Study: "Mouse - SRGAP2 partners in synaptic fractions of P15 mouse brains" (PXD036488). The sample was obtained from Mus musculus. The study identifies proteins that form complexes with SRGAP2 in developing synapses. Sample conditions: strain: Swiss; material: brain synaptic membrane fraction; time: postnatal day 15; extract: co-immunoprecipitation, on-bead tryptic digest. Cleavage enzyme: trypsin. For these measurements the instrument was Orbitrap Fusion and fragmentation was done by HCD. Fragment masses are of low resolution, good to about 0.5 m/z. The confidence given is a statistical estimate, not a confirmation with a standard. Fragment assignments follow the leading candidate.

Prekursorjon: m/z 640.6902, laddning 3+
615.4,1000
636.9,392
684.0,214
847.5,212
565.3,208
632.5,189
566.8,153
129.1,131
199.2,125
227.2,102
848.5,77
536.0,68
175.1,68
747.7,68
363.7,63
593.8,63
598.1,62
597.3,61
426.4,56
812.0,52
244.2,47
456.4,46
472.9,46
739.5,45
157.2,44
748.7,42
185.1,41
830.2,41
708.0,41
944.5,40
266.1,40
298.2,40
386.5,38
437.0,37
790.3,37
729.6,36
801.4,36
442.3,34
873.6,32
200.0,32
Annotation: 175.1 -> y(1), 442.3 -> y(4), 363.7 -> y(6)(2+), 566.8 -> y(10)(2+), 615.4 -> y(11)(2+), 684.0 -> y(12)(2+), 812.0 -> y(14)(2+), 847.5 -> y(15)(2+), 565.3 -> y(15)(3+), 227.2 -> b(2), 298.2 -> b(3), 426.4 -> b(4), 598.1 -> b(11)(2+), 873.6 -> b(16)(2+), 157.2 -> y(1)-H2O, 199.2 -> a(2)
Leading candidate: LLAQQHPPPPDRQIPGR
Assignment confidence: 99%
Modifications: none
Share of listed intensity explained: 59%
Bond coverage: 9 of 16
Protein: Protein PRRC2C (Prrc2c, Q3TLH4)
Protein's organism: Mus musculus
Precursor neutral mass: 1919.049 Da
Order not fixed by the main ion series: P8-D11, R12-Q13, I14-G16